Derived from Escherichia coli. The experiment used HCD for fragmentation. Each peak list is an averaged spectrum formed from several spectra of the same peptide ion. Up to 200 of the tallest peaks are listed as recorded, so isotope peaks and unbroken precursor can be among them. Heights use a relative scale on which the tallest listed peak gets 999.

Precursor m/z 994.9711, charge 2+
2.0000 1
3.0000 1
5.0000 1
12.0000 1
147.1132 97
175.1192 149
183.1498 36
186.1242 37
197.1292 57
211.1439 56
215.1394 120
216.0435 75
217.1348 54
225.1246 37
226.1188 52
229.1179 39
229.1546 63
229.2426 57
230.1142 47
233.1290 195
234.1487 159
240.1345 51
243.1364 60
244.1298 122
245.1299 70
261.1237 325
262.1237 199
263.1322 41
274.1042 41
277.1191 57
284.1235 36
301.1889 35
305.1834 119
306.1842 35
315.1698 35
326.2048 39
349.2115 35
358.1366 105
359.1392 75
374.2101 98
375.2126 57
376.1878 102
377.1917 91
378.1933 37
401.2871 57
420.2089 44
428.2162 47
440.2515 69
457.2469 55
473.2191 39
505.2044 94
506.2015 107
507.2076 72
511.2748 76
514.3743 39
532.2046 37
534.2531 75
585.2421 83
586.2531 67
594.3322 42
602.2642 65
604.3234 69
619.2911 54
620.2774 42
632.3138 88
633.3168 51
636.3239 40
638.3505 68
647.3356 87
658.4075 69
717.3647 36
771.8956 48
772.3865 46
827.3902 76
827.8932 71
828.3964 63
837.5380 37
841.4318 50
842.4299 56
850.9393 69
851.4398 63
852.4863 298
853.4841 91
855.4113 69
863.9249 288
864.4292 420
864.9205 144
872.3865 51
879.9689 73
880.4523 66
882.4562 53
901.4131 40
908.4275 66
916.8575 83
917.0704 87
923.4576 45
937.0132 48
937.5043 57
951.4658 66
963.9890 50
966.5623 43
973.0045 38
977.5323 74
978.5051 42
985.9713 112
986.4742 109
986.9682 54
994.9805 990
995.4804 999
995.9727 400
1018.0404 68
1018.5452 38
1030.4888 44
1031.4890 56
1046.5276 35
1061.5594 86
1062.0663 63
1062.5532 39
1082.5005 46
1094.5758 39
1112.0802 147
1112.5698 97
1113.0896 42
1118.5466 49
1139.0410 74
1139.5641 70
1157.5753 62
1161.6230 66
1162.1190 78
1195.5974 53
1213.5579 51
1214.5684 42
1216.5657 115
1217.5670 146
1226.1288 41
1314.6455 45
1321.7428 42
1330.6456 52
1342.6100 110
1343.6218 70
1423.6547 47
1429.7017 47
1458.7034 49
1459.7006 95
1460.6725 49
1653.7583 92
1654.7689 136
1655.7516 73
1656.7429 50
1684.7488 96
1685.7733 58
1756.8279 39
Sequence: FDFRNVEASFELNDASK (99%)
Formula: C88H129N23O30; Explained intensity: 36%; Cleavages seen: 11 of 16; Protein match: Nucleotide-binding protein YajQ (yajQ, P0A8E7); Position in protein: 30-46; Taxon: Escherichia coli
Fragment annotation:
- y1, 147.1132
- y2, 234.1487
- y3, 305.1834
- y4, 420.2089
- y5, 534.2531
- y6, 647.3356
- y8, 923.4576
- y13, 1423.6547
- y15^2, 863.9249
- b7, 908.4275
- b10, 1213.5579
- b11, 1342.6100
- b14, 1684.7488
- y15-NH3^2, 855.4113
- precursor-H2O^2, 985.9713
- precursor^2, 994.9805
- y3 isotope, 306.1842
- y15^2 isotope, 864.4292
- y15^2 2nd isotope, 864.9205
- precursor-H2O^2 isotope, 986.4742
- precursor-H2O^2 2nd isotope, 986.9682
- precursor^2 isotope, 995.4804
- precursor^2 2nd isotope, 995.9727
- b10 isotope, 1214.5684
- b11 isotope, 1343.6218
- b14 isotope, 1685.7733